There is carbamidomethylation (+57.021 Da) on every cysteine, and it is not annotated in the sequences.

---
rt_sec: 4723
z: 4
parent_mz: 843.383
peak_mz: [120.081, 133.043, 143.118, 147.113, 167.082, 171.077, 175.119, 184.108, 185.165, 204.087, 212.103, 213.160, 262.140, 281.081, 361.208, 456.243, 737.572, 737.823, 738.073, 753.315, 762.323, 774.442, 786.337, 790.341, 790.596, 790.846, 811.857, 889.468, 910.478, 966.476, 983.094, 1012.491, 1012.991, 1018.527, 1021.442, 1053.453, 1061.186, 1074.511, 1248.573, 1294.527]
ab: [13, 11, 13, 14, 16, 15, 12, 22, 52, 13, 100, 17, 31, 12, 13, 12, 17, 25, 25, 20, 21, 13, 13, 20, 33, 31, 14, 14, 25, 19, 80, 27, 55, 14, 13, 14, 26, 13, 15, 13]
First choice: LVPNPGQEDADRDGVGDVCQD[Dehydrated]DFDADKVVDK - long shot; LVPNPGQEDADRDGVGDVCQDD[Dehydrated]FDADKVVDK - long shot; LVPNPGQEDADRDGVGDVCQDDFD[Dehydrated]ADKVVDK - long shot
The fragments leave the site open.
Identified fragments for the first candidate:
- 147.11: y1
- 262.14: y2
- 361.21: y3
- 774.44: y7
- 889.47: y8
- 1248.57: y11
- 983.09: y27 3+
- 1053.45: y29 3+
- 790.34: y29 4+
- 213.16: b2
- 1018.53: y9-H2O
- 185.17: a2
- 120.08: immonium F
- 133.04: immonium C(cam)
- 790.60: y29 4+ isotope
- 790.85: y29 4+ 2nd isotope

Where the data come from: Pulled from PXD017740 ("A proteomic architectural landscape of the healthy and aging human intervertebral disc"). Sample: Homo sapiens. The sample: material: intervertebral disc; extract: 4M guanidine hydrochloride extract, tryptic peptides; fraction: high pH reversed-phase fraction 2. Digest: trypsin. Acquisition: HCD on Orbitrap Fusion Lumos.